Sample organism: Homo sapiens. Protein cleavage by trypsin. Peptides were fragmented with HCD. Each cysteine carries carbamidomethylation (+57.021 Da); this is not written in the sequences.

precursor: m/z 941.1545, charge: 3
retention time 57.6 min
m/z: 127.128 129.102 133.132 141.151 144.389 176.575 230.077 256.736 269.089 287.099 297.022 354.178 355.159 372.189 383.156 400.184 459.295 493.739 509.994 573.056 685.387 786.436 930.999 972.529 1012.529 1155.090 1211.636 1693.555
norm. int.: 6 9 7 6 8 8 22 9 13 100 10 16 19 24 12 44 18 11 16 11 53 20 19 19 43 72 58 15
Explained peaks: 459.30 -> y_4; 685.39 -> y_6; 786.44 -> y_7; 972.53 -> y_9; 931.00 -> y_18^2; 1012.53 -> y_19^2; 1155.09 -> y_22^2; 1211.64 -> y_23^2; 230.08 -> b_2; 287.10 -> b_3; 400.18 -> b_4; 129.10 -> y_1-H2O; 269.09 -> b_3-H2O; 383.16 -> b_4-NH3; 372.19 -> a_4
Candidate peptides:
1. DNGIIGDIYSTGLAM[Oxidation]QALSVTPEPSKK, 90%
Elemental formula: C122H201N31O43S
Source protein: Cobalamin binding intrinsic factor (CBLIF, P27352)
Residues whose order the peaks leave open: D1-N2, G6-I8, S10-L18, S19-V20, P22-E23, P24-K27